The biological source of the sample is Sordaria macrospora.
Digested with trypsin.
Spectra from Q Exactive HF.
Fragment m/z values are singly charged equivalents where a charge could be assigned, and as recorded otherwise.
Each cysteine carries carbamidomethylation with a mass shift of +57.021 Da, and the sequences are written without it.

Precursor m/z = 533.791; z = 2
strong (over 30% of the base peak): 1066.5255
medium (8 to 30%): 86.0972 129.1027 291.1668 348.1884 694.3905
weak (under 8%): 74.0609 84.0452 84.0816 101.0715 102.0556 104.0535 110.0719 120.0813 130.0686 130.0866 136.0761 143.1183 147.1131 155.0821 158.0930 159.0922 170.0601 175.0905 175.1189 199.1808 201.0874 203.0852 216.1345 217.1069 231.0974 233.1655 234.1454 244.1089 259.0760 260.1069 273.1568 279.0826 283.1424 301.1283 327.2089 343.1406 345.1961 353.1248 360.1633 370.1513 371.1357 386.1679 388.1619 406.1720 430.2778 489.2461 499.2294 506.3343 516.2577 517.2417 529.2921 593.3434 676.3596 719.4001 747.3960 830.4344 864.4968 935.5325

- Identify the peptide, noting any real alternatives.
  MAGITYGVVR (confidence 0.99)

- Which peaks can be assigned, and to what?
  175.12: y1
430.28: y4
593.34: y5
694.39: y6
864.50: y8
935.53: y9
203.09: b2
260.11: b3
158.09: y1-NH3
175.09: a2
74.06: immonium T
86.10: immonium L/I
104.05: immonium M
136.08: immonium Y

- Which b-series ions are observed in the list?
  b2 and b3.

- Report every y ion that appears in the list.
  y1, y4, y5, y6, y8 and y9.

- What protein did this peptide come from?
  Flavin reductase like domain-containing protein (SMACR_05303, A0A8S8ZZ50), residues 283 to 292.

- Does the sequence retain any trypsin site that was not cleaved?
  Missed sites: 0.